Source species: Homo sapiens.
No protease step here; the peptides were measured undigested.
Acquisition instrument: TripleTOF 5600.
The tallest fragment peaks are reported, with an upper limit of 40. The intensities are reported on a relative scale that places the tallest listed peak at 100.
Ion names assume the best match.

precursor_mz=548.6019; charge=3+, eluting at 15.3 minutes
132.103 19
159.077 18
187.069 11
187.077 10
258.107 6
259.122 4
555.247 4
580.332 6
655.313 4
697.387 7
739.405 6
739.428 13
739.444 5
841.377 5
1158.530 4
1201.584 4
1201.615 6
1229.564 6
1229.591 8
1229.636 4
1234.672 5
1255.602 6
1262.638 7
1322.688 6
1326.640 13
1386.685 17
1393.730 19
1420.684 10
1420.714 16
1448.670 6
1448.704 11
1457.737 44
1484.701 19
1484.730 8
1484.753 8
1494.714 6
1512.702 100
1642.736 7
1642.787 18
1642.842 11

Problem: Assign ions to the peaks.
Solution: 132.10 -> y1+; 739.43 -> y6+; 1386.69 -> y11+; 1457.74 -> y12+; 187.07 -> b2+; 258.11 -> b3+; 1158.53 -> b10+; 1229.56 -> b11+; 1326.64 -> b12+; 1512.70 -> b13+; 1322.69 -> y11-CH4SO+; 1393.73 -> y12-CH4SO+; 841.38 -> b8-CH4SO+; 655.31 -> b12-NH3++; 1448.70 -> b13-CH4SO+; 1494.71 -> b13-H2O+; 159.08 -> a2+; 1484.70 -> a13+

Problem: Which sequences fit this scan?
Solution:
1) DAASQRM[Oxidation]EPRAPWI (0.98)

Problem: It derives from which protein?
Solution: HLA class I histocompatibility antigen, A alpha chain (HLA-A, P04439), residues 63 to 76.

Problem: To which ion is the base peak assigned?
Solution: m/z 1512.702 represents b13+, namely the first 13 residues (DAASQRMEPRAPW), charge 1+.

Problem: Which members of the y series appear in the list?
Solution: y1, y6, y11 and y12.